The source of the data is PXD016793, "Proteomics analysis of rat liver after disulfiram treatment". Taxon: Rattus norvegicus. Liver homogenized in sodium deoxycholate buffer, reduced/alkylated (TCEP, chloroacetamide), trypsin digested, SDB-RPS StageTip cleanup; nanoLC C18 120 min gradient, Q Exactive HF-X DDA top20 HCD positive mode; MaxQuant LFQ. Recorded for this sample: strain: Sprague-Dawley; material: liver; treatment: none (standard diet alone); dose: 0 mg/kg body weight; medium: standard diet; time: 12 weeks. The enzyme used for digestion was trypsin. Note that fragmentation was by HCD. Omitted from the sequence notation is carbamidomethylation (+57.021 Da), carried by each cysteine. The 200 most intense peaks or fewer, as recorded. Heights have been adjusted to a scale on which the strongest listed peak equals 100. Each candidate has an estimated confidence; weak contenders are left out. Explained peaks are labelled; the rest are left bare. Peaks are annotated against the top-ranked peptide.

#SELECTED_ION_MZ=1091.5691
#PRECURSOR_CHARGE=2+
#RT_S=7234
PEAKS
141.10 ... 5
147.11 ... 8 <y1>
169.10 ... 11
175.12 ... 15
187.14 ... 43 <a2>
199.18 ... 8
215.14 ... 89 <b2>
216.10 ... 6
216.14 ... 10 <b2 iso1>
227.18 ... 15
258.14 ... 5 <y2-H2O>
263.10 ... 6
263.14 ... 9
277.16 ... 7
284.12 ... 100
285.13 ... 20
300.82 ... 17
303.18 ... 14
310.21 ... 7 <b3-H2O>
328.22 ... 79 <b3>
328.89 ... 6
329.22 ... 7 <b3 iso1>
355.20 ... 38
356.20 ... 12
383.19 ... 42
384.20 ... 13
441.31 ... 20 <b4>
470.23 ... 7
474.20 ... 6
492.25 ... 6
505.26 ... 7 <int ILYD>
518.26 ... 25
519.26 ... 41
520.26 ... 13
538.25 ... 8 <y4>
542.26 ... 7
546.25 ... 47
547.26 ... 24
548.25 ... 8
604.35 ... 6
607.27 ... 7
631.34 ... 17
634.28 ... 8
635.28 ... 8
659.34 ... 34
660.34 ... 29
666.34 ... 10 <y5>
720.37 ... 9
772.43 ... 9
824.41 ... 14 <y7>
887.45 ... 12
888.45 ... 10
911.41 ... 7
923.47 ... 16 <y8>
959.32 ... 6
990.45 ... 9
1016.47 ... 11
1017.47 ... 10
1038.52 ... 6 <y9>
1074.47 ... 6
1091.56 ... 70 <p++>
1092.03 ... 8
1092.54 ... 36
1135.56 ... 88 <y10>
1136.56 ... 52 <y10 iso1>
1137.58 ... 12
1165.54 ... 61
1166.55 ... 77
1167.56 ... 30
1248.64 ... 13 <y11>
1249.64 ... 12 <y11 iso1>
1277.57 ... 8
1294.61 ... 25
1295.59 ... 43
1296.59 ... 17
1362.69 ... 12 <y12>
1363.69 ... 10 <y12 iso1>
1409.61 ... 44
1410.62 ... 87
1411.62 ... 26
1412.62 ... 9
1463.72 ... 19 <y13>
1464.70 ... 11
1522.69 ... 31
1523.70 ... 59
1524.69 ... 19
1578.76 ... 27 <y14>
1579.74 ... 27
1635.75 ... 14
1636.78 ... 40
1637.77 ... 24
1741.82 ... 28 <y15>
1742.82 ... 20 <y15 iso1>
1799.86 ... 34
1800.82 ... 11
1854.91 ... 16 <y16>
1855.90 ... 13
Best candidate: TIILYDTNLPDVSAKDFEK (very high, 99%)
Theoretical neutral mass: 2181.1205 Da | Precursor error: +1.4 ppm | Share of listed intensity explained: 32% | Backbone bonds with an ion: 14 of 18 | Protein match: Ketohexokinase (Khk, Q02974) | Order taken from the database: T1-I2, S13-A14, D16-E18